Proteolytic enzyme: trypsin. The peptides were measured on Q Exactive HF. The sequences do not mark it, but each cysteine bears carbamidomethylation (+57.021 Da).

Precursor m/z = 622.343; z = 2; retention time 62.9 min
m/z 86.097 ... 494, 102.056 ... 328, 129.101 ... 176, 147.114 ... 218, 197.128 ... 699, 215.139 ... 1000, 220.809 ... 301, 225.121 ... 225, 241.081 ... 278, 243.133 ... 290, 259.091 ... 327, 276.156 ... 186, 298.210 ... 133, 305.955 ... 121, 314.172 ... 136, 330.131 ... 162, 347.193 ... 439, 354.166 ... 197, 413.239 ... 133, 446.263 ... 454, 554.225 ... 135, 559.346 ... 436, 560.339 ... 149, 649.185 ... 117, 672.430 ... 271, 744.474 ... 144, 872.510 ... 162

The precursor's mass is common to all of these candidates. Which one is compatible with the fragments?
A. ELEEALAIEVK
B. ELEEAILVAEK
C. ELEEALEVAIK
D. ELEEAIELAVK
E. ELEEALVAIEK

ELEEAILVAEK, labeled B. Series b and y, matched ions: 5 for A, 8 for B, 5 for C, 5 for D and 6 for E.

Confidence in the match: near certain, 99%
Marked peaks:
215.139 a2
86.097 L/I immonium
446.263 y4
347.193 y3
559.346 y5
102.056 a1
259.091 int(EE)
243.133 b2
241.081 int(EE-H2O)
672.430 y6
225.121 b2-H2O
147.114 y1
354.166 b3-H2O
276.156 y2
129.101 y1-H2O
330.131 int(EEA)
872.510 y8
314.172 int(EAI)
413.239 int(LVAE)